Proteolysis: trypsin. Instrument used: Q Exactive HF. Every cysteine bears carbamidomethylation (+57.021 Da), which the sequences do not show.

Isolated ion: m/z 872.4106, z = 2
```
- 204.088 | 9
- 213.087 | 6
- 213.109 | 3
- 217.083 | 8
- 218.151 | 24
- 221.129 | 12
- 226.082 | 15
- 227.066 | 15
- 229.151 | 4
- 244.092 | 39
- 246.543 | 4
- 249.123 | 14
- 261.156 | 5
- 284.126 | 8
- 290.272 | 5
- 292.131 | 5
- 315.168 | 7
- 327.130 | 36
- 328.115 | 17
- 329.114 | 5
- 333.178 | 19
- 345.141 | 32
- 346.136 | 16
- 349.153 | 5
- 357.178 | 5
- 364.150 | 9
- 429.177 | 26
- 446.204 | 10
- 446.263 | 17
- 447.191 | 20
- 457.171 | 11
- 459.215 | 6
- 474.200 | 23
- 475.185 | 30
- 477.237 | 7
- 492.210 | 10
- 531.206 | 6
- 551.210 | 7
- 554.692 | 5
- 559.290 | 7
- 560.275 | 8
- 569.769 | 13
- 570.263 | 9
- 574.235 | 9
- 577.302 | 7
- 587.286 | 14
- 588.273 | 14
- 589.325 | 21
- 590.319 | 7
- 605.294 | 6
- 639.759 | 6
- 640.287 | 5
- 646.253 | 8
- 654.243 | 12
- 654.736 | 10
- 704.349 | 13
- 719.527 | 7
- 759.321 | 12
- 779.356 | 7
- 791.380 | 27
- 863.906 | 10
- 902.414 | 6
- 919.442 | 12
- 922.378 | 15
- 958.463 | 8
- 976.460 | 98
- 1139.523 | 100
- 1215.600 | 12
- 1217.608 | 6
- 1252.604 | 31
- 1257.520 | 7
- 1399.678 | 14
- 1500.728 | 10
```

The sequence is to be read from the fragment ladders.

Precursor neutral mass is 1742.807 Da (m/z 872.4106, charge state 2+).

y ladder as read from the C-terminus, with water plus a proton (19.018) as the base:
y2 218.151: +199.133 = possibly A + K
y3 333.178: +115.027 = D
y4 446.263: +113.085 = L/I
y5 589.325: +143.062 = E(+14.02)
y6 704.349: +115.024 = D
y7 791.380: +87.031 = S
y8 919.442: +128.062 = Q
y9 976.460: +57.018 = G
y10 1139.523: +163.063 = Y
y11 1252.604: +113.081 = L/I
y12 1399.678: +147.074 = F
y13 1500.728: +101.050 = T
The gap from the last y ion to the whole peptide (MH+) is 243.09, which corresponds to possibly D + Q, or E + N, or G + W

b series from the N-terminal end, starting value H+ (1.007):
b2 244.092: +243.085 = possibly D + Q, or E + N, or G + W
b3 345.141: +101.049 = T
b4 492.210: +147.069 = F
b5 605.294: +113.084 = L/I

The steps fix <gap 243.085>TFLYGQSDE[+14.0157]LD<gap 199.133>, where a mass stands for residues that they leave open. Leu and Ile weigh the same, so both are written L.

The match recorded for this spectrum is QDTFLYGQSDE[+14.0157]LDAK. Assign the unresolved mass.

243.085: QD, 243.086 by calculation
199.133: AK, 199.132 by calculation
The peptide's calculated mass is 1742.800 Da.

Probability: 85%
Labelled peaks:
217.083	internal DT
218.151	y2
221.129	internal TF-CO
226.082	b2-H2O
227.066	b2-NH3
244.092	b2
249.123	internal TF
315.168	y3-H2O
327.130	b3-H2O
328.115	b3-NH3
333.178	y3
345.141	b3
349.153	internal YGQ
364.150	internal DTF
446.263	y4
474.200	b4-H2O
475.185	b4-NH3
477.237	internal DTFL
492.210	b4
570.263	y10++
577.302	a5
587.286	b5-H2O
588.273	b5-NH3
589.325	y5
605.294	b5
704.349	y6
791.380	y7
902.414	y8-NH3
919.442	y8
976.460	y9
1139.523	y10
1252.604	y11
1399.678	y12
1500.728	y13